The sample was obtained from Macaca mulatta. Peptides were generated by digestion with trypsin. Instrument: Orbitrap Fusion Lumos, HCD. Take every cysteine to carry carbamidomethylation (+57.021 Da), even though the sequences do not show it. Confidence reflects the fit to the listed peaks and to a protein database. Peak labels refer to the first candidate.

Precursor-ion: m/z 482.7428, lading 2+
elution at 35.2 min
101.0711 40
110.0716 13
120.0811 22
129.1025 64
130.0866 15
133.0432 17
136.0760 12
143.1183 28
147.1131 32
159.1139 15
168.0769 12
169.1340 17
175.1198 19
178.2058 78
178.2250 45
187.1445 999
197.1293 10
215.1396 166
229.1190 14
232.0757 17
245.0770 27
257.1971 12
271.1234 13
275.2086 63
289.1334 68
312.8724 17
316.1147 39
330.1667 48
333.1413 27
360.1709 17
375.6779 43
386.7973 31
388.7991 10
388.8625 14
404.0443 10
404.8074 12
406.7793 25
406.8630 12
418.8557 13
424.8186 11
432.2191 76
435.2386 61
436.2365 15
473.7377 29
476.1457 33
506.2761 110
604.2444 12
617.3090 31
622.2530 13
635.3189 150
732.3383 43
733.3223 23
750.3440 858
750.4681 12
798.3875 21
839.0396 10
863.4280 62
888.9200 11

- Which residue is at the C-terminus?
  It is lysine (K).

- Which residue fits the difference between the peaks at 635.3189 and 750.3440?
  The distance between the peaks is 115.0251, which fits the residue mass of aspartate (D), 115.0269.

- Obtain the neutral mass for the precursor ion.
  Subtract 1.00728 from the m/z and multiply the result by 2: 963.471 Da.

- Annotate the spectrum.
  147.1131,y1 +K
275.2086,y2 +K
435.2386,y3 +C
506.2761,y4 +A
635.3189,y5 +E
750.3440,y6 +D
375.6779,y6²⁺
863.4280,y7 +L
432.2191,y7²⁺
215.1396,b2 +TL
330.1667,b3 +D
129.1025,y1-H2O
130.0866,y1-NH3
257.1971,y2-H2O
617.3090,y5-H2O
732.3383,y6-H2O
733.3223,y6-NH3
197.1293,b2-H2O
187.1445,a2
473.7377,precursor-H2O²⁺
229.1190,internal LD
232.0757,internal AC
245.0770,internal DE
289.1334,internal CK
316.1147,internal DEA
360.1709,internal ACK
476.1457,internal DEAC
133.0432,immonium C(cam)

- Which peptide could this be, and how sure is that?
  {"TLDEACKK": 0.99}

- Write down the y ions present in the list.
  y1, y2, y3, y4, y5, y6 and y7.

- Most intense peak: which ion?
  m/z 187.1445 is identified as a2, representing the first 2 residues (TL), charge 1+, minus CO.

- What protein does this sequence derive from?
  Complement C3 (C3, H9EXI6), residues 715 to 722; it is shared, with other genes numbering 1.